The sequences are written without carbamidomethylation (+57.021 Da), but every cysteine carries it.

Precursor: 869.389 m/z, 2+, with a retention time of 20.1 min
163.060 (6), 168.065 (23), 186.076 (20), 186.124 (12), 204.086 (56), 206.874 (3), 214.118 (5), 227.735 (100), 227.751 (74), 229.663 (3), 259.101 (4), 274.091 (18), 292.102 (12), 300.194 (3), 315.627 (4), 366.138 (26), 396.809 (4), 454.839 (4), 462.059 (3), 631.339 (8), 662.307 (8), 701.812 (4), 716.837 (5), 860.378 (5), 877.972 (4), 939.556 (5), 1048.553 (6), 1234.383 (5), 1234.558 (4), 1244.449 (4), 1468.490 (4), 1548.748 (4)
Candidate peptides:
1. NVCEQGTSTVEQNSGK - 0.60
Measured neutral mass: 1736.763 Da
Labelled peaks:
186.124,a2
214.118,b2
662.307,y6
860.378,precursor-H2O^2

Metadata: Digestion: trypsin. These are HCD spectra.